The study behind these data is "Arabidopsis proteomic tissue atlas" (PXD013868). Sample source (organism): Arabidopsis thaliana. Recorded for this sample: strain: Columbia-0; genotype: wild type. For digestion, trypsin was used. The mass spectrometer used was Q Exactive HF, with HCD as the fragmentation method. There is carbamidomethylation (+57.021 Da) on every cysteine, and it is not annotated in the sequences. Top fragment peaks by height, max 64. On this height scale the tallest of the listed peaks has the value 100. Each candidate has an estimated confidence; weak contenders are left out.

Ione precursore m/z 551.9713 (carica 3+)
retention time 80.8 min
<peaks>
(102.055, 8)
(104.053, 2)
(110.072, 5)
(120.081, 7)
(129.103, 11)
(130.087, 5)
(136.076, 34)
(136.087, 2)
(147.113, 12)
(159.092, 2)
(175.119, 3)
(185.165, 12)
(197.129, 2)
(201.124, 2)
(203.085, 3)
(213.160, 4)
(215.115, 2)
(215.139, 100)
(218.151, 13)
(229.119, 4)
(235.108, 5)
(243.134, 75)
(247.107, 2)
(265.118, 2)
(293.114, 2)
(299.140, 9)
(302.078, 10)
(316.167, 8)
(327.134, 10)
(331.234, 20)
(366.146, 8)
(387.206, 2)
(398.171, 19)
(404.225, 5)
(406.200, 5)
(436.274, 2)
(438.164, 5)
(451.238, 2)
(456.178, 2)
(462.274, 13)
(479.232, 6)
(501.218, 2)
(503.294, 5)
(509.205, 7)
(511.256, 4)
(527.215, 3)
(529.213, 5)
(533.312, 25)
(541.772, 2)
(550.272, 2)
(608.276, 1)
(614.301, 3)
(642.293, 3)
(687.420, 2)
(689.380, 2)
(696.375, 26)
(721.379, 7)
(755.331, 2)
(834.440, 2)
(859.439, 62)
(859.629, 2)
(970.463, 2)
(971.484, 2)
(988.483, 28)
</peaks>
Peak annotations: y1 175.119, y4 404.225, y5 503.294, y7 687.420, y13^2 721.379, b2 213.160, y10-H2O^2 541.772, y13-CH4SO^2 689.380, a2 185.165, immonium E 102.055, immonium M 104.053, immonium H 110.072
Potential peptides:
1. VLDLIEHM[+15.9949]ALVAASR, 0.90
Modified residues: oxidation on M8 | Precursor error: +0.1 ppm | Matched intensity: 9% | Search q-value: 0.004 | Observed mass: 1652.892 Da | Order taken from the database: V1-L2, D3-M8, A9-L10, A12-S14